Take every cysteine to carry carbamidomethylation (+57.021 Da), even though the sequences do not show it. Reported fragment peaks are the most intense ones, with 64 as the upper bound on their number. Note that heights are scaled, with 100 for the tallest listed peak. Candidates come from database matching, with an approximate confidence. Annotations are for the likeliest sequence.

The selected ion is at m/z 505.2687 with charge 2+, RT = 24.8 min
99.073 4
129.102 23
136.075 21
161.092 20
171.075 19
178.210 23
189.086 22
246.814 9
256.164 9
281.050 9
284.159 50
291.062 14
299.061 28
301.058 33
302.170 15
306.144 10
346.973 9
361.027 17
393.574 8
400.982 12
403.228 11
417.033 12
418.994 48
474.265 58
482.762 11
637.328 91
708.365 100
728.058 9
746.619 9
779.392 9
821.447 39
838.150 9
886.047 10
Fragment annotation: 403.228: y3 +VER | 474.265: y4 +A | 637.328: y5 +Y | 708.365: y6 +A | 821.447: y7 +L | 189.086: b2 +ST | 302.170: b3 +L | 171.075: b2-H2O | 284.159: b3-H2O | 161.092: a2 | 306.144: AYA internal | 136.075: immonium Y
Shortlist:
1. STLAYAVER, 99%
Modified residues: none
Elemental formula: C44H72N12O15
Mass error: -1.2 ppm
Bond coverage: 5 of 8
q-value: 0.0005
Precursor neutral mass: 1008.523 Da
Order not fixed by the main ion series: S1-T2, V7-R9

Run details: Protein digestion was performed with trypsin. Measured on Orbitrap Fusion Lumos (HCD).